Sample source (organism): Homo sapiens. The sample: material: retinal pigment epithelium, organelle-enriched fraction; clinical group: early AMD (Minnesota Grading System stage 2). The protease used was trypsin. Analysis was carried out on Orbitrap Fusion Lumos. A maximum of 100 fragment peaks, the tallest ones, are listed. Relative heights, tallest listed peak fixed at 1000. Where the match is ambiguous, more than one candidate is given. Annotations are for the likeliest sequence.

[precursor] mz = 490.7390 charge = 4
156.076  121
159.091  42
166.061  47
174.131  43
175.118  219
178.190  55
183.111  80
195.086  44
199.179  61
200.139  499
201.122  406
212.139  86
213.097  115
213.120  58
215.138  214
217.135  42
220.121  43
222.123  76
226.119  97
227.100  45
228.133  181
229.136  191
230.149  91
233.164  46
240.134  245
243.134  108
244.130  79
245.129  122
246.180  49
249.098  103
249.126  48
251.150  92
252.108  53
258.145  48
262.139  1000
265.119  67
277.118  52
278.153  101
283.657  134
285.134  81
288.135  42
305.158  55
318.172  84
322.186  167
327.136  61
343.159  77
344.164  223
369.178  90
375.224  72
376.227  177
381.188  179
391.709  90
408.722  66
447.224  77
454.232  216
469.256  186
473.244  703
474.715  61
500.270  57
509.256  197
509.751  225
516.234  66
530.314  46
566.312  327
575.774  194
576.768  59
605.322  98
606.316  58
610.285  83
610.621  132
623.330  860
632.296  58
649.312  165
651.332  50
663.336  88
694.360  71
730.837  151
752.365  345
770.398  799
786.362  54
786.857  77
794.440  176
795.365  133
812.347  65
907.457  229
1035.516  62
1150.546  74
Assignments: y1 at 175.118 | a2 at 215.138 | b2 at 243.134 | y4++ at 283.657 | y2-NH3 at 305.158 | y2 at 322.186 | y7++ at 454.232 | y3 at 469.256 | b4 at 500.270 | y8-NH3++ at 509.751 | y4 at 566.312 | y9++ at 575.774 | y5 at 623.330 | y10++ at 649.312 | b5 at 663.336 | y11++ at 730.837 | y6 at 770.398 | y12-H2O++ at 786.362 | y12-H2O++ M+1 at 786.857 | y12++ at 795.365 | y7 at 907.457 | y8 at 1035.516 | y9 at 1150.546
Interpretation: LEKEYFDQHFGPFFR
Match confidence: very high
Formula: C95H126N22O24
Explained intensity: 37%
Backbone bonds with an ion: 13 of 14
Protein: NPC intracellular cholesterol transporter 1 (NPC1, O15118)
Position in protein: 390-404
Species: Homo sapiens